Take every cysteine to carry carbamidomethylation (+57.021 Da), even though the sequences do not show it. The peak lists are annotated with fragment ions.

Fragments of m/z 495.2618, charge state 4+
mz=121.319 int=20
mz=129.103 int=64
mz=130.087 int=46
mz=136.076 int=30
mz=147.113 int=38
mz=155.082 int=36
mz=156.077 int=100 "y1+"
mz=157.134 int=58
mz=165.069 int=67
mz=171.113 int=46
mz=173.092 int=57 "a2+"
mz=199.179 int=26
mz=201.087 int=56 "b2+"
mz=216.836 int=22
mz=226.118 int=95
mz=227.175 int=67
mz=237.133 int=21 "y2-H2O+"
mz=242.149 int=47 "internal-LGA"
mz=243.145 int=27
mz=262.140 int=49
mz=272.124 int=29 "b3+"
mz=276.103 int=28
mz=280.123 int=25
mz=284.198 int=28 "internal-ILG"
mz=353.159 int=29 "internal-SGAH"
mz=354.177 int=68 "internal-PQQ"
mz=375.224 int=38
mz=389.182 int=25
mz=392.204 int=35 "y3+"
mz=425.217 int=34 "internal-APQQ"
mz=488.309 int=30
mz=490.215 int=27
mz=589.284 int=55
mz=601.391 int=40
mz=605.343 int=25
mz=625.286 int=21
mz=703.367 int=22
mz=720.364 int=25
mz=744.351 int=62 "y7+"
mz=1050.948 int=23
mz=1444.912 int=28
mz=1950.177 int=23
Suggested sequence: AEAPQQAAILGAISGAHHVH (0.90)
Mods: none; Chemical formula: C86H136N28O26; Calculated mass: 1977.0181 Da; Bonds covered: 5 of 19; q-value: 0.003; Protein match: Fructose-bisphosphate aldolase (fbaA, B4EUH9); Residues: 76-95; Protein's organism: Proteus mirabilis; Precursor neutral mass: 1977.018 Da; Specificity: one end was not made by the enzyme; Order taken from the database: A1-E2, P4-I13, S14-H17, H18-V19

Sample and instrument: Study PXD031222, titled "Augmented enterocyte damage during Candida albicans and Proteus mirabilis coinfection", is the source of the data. Species in the dataset: Candida albicans and Proteus mirabilis HI4320. Experimental condition: strain: HI4320; medium: KBM cell culture medium; treatment: none (unconditioned medium); time: 5 h. Digest: trypsin. Mass spectrometer used: Q Exactive HF.